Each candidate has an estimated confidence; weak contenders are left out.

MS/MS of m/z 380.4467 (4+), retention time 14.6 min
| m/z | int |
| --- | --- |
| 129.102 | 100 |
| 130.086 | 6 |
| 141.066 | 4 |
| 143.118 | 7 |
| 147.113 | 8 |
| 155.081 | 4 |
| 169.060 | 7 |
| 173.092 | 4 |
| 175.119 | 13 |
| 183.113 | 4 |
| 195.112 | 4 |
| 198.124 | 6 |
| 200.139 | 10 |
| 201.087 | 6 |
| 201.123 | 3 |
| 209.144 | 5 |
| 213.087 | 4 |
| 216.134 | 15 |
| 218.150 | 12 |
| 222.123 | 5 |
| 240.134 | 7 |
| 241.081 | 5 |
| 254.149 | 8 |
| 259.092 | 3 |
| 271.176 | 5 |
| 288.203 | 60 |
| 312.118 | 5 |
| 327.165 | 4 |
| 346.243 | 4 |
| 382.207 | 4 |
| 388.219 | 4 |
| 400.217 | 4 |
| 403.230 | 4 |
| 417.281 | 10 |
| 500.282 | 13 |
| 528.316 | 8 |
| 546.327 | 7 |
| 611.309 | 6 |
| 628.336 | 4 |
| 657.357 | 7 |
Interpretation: EGISKEEAEEAKAK
Certainty: highly likely
PTMs: none
Share of listed intensity explained: 47%
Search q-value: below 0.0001
Taxon: Priestia megaterium
Neutral mass: 1517.758 Da
Residues whose order the peaks leave open: E1-E9
Fragment ions:
mz,ion
129.10,y1-H2O
130.09,y1-NH3
147.11,y1
169.06,b2-H2O
200.14,y2-H2O
201.12,y2-NH3
209.14,y4 2+
218.15,y2
346.24,y3
417.28,y4
528.32,y5-H2O
546.33,y5
657.36,y6-H2O

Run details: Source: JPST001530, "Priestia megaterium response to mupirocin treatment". The sample comes from Priestia megaterium NBRC 15308 = ATCC 14581. Recorded for this sample: strain: NBRC 15308 (ATCC 14581). Protease for the digest: trypsin. Acquired on Q Exactive.